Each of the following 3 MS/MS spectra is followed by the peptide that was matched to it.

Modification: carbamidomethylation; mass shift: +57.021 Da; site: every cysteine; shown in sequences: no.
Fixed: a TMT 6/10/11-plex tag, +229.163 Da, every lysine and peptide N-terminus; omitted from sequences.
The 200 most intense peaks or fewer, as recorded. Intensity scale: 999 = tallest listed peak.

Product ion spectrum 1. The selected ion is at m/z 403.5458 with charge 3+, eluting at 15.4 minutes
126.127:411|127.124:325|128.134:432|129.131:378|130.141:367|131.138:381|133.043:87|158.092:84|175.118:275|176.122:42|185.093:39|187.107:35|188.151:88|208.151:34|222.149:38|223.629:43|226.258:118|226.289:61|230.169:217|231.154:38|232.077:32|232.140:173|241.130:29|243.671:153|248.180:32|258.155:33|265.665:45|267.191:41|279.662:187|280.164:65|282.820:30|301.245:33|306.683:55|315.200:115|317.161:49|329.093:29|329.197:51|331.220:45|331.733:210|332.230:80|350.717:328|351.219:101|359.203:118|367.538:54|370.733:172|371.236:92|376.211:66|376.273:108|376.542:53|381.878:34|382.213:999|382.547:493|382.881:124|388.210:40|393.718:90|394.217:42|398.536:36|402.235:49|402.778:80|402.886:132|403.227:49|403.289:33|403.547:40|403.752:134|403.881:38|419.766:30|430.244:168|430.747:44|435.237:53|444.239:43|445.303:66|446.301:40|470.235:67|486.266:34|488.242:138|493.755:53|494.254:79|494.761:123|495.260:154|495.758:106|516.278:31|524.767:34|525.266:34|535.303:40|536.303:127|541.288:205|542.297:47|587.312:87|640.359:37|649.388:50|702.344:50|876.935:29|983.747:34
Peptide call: GRDVETM(+15.99)R (98%)
Peak annotations: tag reporter 126.127; tag reporter 127.124; tag reporter 128.134; tag reporter 129.131; tag reporter 130.141; tag reporter 131.138; y1-NH3 158.092; y1 175.118; y1 isotope 176.122; b2++ 222.149; intact tag 230.169; y2-CH4SO 258.155; b3++ 279.662; b3++ isotope 280.164; b4++ 329.197; y3-CH4SO 359.203; parent-CH4SO+++ 382.213; parent-CH4SO+++ isotope 382.547; parent-CH4SO+++ 2nd isotope 382.881; b5++ 393.718; b5++ isotope 394.217; parent+++ 403.547; parent+++ isotope 403.881; b6-H2O++ 435.237; b6++ 444.239; y4-CH4SO 488.242; b3-NH3 541.288; b3-NH3 isotope 542.297; y5-CH4SO 587.312; b4-NH3 640.359; y6-CH4SO 702.344

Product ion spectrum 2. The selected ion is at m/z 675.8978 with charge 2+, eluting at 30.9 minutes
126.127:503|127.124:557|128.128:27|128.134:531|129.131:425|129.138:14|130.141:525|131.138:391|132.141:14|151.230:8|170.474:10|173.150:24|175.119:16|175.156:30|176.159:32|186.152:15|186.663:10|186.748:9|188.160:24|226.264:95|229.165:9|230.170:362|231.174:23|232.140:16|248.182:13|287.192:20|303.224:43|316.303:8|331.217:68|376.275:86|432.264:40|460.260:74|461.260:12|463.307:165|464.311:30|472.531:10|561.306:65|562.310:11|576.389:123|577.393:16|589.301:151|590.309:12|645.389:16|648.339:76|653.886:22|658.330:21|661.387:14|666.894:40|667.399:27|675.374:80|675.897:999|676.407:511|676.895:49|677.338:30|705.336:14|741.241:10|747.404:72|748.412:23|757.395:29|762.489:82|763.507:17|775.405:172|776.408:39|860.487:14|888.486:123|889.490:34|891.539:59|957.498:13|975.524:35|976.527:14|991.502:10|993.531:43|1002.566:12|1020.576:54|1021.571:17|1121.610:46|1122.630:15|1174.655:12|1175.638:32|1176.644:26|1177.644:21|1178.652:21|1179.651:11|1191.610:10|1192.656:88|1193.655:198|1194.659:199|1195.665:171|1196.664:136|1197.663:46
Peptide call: TEESVISK (99%)
Peak annotations: tag reporter 126.127; tag reporter 127.124; tag reporter 128.128; tag reporter 128.134; tag reporter 129.131; tag reporter 129.138; tag reporter 130.141; tag reporter 131.138; tag reporter isotope 132.141; intact tag 230.170; intact tag isotope 231.174; a1 303.224; b1 331.217; y1 376.275; a2 432.264; b2 460.260; b2 isotope 461.260; y2 463.307; y2 isotope 464.311; a3 561.306; a3 isotope 562.310; y3 576.389; y3 isotope 577.393; b3 589.301; b3 isotope 590.309; b4-H2O 658.330; parent-H2O++ 666.894; parent-H2O++ isotope 667.399; parent++ 675.897; a5 747.404; a5 isotope 748.412; b5-H2O 757.395; y5 762.489; b5 775.405; b5 isotope 776.408; a6 860.487; b6 888.486; b6 isotope 889.490; y6 891.539; b7-H2O 957.498; b7 975.524; b7 isotope 976.527; y7-H2O 1002.566; y7 1020.576; y7 isotope 1021.571

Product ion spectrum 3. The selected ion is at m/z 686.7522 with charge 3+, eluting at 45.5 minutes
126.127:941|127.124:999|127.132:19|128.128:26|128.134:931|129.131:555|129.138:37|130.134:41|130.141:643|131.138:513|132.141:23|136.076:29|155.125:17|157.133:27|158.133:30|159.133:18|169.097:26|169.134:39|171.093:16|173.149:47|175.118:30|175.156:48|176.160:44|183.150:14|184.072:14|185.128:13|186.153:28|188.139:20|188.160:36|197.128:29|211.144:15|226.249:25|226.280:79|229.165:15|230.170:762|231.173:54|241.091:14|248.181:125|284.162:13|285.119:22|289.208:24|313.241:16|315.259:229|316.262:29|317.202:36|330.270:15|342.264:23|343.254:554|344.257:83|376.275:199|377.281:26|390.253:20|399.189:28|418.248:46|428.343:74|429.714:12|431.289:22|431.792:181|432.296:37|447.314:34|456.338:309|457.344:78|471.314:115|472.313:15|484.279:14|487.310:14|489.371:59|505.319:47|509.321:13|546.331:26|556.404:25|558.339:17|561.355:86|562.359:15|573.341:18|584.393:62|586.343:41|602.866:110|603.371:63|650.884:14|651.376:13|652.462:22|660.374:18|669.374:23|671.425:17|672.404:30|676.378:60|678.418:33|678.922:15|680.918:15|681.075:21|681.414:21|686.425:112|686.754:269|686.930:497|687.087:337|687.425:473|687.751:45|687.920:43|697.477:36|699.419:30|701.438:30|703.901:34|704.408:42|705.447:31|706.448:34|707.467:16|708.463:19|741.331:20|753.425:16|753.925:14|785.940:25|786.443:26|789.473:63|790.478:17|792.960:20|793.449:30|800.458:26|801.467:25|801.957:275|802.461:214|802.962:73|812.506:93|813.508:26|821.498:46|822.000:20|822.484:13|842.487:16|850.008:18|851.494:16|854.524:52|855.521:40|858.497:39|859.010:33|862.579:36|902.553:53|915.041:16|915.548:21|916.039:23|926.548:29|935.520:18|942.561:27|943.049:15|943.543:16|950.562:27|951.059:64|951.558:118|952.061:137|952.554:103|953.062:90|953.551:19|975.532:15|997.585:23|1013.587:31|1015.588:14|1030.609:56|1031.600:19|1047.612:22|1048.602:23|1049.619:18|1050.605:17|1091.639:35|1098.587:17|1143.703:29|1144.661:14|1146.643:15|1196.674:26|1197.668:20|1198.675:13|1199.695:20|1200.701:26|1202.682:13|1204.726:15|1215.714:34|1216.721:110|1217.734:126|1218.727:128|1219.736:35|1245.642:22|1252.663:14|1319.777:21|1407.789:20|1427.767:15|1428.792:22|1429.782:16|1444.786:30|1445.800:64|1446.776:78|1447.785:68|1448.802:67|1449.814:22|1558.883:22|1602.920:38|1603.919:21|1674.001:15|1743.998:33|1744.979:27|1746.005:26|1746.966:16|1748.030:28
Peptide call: LIPVSDINDKEK (99%)
Peak annotations: tag reporter 126.127; tag reporter 127.124; tag reporter 127.132; tag reporter 128.128; tag reporter 128.134; tag reporter 129.131; tag reporter 129.138; tag reporter 130.134; tag reporter 130.141; tag reporter 131.138; tag reporter isotope 132.141; intact tag 230.170; intact tag isotope 231.173; int. PVS 284.162; a1 315.259; a1 isotope 316.262; b1 343.254; b1 isotope 344.257; y1 376.275; y1 isotope 377.281; int. PVSD 399.189; a2 428.343; y3++ 431.792; y3++ isotope 432.296; b2 456.338; b2 isotope 457.344; y2-H2O 487.310; y2 505.319; y5++ 546.331; y6++ 602.866; y6++ isotope 603.371; y7-H2O++ 651.376; b4 652.462; y7++ 660.374; parent-NH3+++ 681.075; parent-NH3+++ isotope 681.414; parent+++ 686.754; parent+++ isotope 687.087; parent+++ 2nd isotope 687.425; y8++ 703.901; y8++ isotope 704.408; y9++ 753.425; y9++ isotope 753.925; y10-H2O++ 792.960; y10-NH3++ 793.449; y10++ 801.957; y10++ isotope 802.461; y10++ 2nd isotope 802.962; b6 854.524; b6 isotope 855.521; y11++ 858.497; y3 862.579; y5 1091.639; b9 1196.674; b9 isotope 1197.668; b9 2nd isotope 1198.675; y6 1204.726; y7 1319.777; y10 1602.920; y10 isotope 1603.919

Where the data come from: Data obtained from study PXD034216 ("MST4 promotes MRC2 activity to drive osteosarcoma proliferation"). Sample: Homo sapiens. The peptides come from proteins digested with trypsin. The mass spectrometer used was Orbitrap Fusion, with HCD as the fragmentation method.